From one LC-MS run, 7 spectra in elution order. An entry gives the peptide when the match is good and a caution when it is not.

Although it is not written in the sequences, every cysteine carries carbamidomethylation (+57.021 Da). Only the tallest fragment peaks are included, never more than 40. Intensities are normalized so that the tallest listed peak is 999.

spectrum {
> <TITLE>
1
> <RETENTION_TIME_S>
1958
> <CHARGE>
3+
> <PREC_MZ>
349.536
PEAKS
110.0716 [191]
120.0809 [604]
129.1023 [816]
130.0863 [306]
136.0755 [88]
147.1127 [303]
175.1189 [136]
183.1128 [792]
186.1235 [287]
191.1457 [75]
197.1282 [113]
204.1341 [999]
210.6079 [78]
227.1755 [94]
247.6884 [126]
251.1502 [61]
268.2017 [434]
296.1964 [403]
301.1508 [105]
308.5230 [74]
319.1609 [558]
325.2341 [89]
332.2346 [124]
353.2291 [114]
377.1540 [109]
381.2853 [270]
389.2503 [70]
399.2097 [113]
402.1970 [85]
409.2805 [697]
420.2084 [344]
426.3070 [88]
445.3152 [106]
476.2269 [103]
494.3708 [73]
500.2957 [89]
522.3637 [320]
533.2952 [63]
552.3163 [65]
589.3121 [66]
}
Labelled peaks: -
Ranked matches: no confident match

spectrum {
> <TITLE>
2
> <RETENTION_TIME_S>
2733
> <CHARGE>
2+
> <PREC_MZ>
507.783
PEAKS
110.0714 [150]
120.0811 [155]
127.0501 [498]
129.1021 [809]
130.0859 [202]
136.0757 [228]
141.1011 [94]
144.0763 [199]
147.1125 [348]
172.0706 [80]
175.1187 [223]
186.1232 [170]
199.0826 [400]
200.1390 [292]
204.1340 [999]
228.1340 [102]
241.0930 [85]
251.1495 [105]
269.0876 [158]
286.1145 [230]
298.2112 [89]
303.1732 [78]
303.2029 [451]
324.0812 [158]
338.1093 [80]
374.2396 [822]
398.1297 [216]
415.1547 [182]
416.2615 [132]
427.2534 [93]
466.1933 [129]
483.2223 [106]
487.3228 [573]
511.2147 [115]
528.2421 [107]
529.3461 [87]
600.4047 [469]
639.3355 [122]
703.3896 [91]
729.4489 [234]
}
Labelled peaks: -
Ranked matches: no confident match

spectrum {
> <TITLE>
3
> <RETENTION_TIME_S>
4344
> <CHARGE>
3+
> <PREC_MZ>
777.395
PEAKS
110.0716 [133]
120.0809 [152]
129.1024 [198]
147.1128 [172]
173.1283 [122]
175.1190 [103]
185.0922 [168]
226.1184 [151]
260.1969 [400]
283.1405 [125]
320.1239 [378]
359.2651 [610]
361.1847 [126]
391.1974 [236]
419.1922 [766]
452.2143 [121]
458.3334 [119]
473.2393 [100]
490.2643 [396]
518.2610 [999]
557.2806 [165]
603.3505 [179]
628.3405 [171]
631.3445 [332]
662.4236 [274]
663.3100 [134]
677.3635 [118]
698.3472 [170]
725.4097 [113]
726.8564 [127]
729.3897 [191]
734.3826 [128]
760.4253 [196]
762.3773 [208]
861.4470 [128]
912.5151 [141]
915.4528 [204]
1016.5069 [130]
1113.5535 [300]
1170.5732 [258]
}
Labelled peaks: -
Ranked matches: unknown

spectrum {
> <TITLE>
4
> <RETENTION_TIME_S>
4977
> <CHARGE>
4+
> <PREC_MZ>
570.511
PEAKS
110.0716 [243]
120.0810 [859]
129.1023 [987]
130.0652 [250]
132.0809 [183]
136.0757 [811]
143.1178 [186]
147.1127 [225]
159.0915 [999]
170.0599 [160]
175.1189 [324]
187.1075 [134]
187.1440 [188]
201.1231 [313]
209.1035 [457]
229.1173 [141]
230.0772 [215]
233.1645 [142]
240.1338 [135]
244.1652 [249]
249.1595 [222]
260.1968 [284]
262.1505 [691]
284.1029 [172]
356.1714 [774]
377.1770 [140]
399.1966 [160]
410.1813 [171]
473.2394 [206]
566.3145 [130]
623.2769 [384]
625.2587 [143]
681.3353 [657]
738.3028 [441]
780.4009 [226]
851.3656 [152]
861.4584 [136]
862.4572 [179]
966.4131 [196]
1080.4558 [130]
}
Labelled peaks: -
Ranked matches: not identified

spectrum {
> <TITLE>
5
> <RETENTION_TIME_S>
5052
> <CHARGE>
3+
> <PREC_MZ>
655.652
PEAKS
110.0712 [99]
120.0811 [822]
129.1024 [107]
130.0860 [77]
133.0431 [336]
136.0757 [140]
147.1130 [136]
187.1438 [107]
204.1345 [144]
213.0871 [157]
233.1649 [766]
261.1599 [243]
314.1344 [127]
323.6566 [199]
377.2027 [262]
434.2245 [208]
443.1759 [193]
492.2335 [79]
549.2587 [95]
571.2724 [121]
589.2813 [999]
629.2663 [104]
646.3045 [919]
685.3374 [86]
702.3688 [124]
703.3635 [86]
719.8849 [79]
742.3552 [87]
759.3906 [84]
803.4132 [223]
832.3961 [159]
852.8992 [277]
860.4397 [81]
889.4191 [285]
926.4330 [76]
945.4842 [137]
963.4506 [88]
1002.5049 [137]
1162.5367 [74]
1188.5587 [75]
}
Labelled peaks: -
Ranked matches: unidentified

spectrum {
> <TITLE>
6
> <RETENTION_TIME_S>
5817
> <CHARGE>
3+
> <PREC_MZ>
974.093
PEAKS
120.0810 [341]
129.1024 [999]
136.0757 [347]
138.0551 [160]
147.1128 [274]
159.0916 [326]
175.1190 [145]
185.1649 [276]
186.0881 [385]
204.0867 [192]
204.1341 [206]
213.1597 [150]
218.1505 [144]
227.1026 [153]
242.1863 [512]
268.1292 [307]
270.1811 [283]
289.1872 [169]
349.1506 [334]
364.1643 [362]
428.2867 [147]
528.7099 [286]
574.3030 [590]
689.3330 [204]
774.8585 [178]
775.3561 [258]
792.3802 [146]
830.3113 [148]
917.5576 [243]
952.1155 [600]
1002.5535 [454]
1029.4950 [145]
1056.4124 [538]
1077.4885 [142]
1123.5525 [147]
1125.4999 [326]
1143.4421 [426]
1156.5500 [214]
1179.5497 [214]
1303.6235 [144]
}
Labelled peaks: y1-H2O at 129.1024; Imm-Y at 136.0757; y1 at 147.1128; b2 at 186.0881; b3 at 349.1506; y8++ at 528.7099; y6 at 830.3113; y8 at 1056.4124; y9 at 1143.4421
Ranked matches:
1. GQYLSLDTEVDEENALSPEACYECK (fairly confident)
Formula: C122H186N30O49S2
Bonds covered: 6 of 24
Species: Homo sapiens

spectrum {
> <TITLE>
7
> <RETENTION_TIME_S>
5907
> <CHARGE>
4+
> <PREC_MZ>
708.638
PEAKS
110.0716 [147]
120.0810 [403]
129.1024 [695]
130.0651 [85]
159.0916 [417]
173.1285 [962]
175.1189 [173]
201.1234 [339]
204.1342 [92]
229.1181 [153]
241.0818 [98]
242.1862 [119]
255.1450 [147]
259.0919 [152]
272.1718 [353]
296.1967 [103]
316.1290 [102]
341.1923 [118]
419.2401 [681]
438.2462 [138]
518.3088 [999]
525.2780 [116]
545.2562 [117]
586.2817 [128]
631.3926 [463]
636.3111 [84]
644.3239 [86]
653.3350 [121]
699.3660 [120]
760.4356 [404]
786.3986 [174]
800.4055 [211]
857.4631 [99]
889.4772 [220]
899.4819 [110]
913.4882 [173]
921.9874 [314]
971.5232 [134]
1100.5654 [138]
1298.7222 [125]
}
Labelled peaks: -
Ranked matches: unidentified

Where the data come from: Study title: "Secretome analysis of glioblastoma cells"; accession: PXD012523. Sampled organism(s): Homo sapiens. Sample details: strain: LN308 glioblastoma cell line; material: conditioned medium (secretome); medium: serum-free DMEM; extract: ethanol-precipitated proteins, tryptic digest. Proteolytic enzyme: trypsin. MS instrument: Q Exactive | fragmentation: HCD.